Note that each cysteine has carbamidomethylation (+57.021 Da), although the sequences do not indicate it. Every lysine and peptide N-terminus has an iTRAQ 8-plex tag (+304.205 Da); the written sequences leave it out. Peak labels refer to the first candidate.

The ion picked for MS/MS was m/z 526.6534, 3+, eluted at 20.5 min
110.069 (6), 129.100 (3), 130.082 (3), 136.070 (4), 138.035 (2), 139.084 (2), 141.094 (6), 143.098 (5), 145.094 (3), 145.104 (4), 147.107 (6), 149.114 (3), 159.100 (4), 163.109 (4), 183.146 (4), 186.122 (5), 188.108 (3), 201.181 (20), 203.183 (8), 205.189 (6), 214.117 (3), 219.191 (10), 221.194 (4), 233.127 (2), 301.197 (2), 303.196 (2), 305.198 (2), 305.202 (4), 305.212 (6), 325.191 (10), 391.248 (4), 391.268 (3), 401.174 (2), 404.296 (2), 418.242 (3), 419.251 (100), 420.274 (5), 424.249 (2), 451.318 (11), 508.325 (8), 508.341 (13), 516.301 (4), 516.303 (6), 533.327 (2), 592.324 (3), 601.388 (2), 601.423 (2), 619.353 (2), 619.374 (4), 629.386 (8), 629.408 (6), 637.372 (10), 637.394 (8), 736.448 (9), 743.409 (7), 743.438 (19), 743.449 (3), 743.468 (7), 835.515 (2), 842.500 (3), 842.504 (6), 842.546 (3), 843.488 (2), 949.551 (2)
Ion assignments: 186.12 = int(NV-CO); 214.12 = int(NV); 305.21 = tag ion; 391.27 = a1; 419.25 = b1; 451.32 = y1; 508.34 = y2; 516.30 = b2; 601.39 = a3; 619.37 = y3-H2O; 629.39 = b3; 637.37 = y3; 736.45 = y4; 743.44 = b4; 835.52 = y5; 842.50 = b5; 949.55 = y6
Best candidate: NPLNVVEGK
Confidence in the match: secure, 99%
Modifications: only the fixed ones; Elemental formula: C56[13C]14H120N18[15N]2O20; Error: -0.9 ppm; Intensity explained: 50%; Cleavages seen: 8 of 8; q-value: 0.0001; From protein: alanine--glyoxylate transaminase (Ahy_B02g061478, A0A445AL94); Species: Arachis hypogaea; Neutral mass: 1576.938 Da; Order taken from the database: none

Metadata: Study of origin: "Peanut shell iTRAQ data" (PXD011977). Taxonomy: Arachis hypogaea. Sample conditions: run type: fraction series; material: shell; extract: high-pH reversed-phase peptide fraction; itraq channels: mixed treatment conditions. Digestion protease: trypsin. Measured on TripleTOF 5600.